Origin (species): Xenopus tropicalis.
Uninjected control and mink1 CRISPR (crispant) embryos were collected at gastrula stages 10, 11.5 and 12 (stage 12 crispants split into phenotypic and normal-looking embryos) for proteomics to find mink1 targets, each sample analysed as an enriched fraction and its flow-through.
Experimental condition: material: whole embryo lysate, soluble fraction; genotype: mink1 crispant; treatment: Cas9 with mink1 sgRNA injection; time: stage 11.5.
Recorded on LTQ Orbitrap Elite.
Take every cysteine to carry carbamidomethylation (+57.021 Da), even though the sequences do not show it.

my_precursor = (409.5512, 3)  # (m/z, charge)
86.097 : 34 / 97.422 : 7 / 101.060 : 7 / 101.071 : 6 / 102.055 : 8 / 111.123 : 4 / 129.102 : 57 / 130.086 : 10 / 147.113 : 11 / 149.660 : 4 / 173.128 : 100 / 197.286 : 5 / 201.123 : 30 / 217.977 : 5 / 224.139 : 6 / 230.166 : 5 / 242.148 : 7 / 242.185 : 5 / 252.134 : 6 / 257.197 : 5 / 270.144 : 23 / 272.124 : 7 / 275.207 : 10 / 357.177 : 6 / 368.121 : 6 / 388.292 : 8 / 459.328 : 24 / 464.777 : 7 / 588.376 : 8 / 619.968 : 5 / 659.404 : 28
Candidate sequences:
1) TVS(+79.97)SLAEALKK (confidence 80%)
2) TVSS(+79.97)LAEALKK (confidence 20%)
The doubt is over which residue is modified.
Observed mass: 1225.632 Da
Annotated peaks, taking the likeliest candidate: y1 147.113, y2 275.207, y3 388.292, y4 459.328, y4++ 230.166, y5 588.376, y6 659.404, b2 201.123, b3 368.121, y1-H2O 129.102, y1-NH3 130.086, y2-H2O 257.197, y9-H3PO4++ 464.777, b3-H3PO4 270.144, b4-H3PO4 357.177, a2 173.128, LK internal 242.185, AEA internal 272.124, Imm-L/I 86.097, Imm-E 102.055